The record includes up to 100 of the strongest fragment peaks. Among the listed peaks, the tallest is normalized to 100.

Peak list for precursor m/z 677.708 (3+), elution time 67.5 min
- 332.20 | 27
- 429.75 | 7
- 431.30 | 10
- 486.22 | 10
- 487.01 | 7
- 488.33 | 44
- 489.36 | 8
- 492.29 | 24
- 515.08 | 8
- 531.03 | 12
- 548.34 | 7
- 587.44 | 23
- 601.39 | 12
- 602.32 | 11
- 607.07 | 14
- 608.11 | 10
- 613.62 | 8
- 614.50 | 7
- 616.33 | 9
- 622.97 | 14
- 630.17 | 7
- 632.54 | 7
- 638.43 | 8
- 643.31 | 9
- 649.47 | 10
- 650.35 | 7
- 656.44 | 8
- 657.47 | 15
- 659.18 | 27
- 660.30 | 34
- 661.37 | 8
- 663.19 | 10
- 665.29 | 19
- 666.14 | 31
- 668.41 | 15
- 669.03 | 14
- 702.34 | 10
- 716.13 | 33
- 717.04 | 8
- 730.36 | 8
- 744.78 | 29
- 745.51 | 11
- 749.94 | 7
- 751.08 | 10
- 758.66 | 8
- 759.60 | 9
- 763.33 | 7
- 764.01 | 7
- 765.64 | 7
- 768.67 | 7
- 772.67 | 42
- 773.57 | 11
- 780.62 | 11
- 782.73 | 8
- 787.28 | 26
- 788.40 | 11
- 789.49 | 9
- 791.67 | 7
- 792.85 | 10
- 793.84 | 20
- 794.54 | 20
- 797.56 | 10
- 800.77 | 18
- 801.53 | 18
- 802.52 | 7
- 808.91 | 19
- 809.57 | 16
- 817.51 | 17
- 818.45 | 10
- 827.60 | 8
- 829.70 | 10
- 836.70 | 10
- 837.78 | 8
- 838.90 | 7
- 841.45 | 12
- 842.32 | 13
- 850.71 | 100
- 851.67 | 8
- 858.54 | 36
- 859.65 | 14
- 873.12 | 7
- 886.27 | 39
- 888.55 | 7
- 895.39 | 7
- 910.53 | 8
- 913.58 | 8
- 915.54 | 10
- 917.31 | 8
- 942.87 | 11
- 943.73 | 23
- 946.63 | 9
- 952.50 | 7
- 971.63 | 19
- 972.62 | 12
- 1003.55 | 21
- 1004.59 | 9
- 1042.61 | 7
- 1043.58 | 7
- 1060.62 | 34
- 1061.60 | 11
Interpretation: FKLDALVAIGGEDTLGVANK (secure)
Elemental formula: C91H151N23O29 | Monoisotopic mass: 2030.1048 Da | Share of listed intensity explained: 40%
Matched peaks:
b17²⁺	850.71
y5	488.33
b15²⁺	772.67
b18²⁺	886.27
b8	858.54
y11	1060.62
b14²⁺	716.13
y3	332.20
y12²⁺	587.44
y10	1003.55
b9	971.63
y8	817.51
y13²⁺	622.97
b8 13C	859.65
y6	601.39
y11²⁺	531.03
b9 13C	972.62
y11 13C	1061.60
y4	431.30
y8 13C	818.45
y10 13C	1004.59
y9	946.63
b10²⁺	515.08
y5 13C	489.36
b8²⁺	429.75
y11-NH3	1043.58

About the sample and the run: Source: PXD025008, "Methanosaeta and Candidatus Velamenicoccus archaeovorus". The digesting enzyme was trypsin. Mass spectrometer: LTQ Orbitrap Velos. Fragmentation method: CID. Fragment tolerance: 0.5 m/z.